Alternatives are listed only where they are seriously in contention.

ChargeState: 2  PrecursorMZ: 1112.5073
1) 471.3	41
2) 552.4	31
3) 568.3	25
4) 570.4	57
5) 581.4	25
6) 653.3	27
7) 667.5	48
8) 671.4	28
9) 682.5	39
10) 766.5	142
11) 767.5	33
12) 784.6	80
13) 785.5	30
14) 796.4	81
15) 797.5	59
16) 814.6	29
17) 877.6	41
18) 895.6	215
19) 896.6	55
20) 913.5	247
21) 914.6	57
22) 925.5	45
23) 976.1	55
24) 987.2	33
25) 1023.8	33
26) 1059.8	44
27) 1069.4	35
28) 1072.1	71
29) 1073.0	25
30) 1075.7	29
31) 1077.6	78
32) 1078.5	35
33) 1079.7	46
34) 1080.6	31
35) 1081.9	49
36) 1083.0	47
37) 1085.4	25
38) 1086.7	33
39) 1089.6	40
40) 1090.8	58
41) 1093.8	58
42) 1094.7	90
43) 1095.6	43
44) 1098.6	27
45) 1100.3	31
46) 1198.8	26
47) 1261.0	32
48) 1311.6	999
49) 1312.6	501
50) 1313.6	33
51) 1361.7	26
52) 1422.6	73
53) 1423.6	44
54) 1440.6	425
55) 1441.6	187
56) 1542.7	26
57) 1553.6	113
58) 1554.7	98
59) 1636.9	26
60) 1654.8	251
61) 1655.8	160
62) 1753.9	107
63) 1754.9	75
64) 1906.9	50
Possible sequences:
1. GGGEAVVTLEPC[Carbamidomethyl]EGADTYVN[Deamidated]GK (more likely than not, 70%)
2. other (less likely, 30%)
Neutral mass: 2223.000 Da
Peaks accounted for: 581.4 y5; 682.5 y6; 925.5 y9; 1311.6 y12; 1440.6 y13; 1553.6 y14; 1654.8 y15; 1753.9 y16; 877.6 y16^2; 471.3 b6; 570.4 b7; 671.4 b8; 784.6 b9; 913.5 b10; 1542.7 b16; 1422.6 y13-H2O; 1636.9 y15-H2O; 1906.9 y18-NH3; 552.4 b7-H2O; 653.3 b8-H2O; 766.5 b9-H2O; 895.6 b10-H2O; 767.5 b9-H2O 13C; 785.5 b9 13C; 896.6 b10-H2O 13C; 914.6 b10 13C; 1312.6 y12 13C; 1441.6 y13 13C; 1554.7 y14 13C; 1655.8 y15 13C; 1754.9 y16 13C

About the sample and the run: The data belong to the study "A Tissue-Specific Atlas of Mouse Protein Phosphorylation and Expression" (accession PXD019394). Biological source: Mus musculus. Conditions of this sample: run type: fraction series; material: brain; extract: whole proteome, in-gel tryptic digest; fraction: 3. Protease used: trypsin. Fragmentation: CID; instrument: LTQ Orbitrap. The fragment scans are low resolution (about ±0.5 m/z).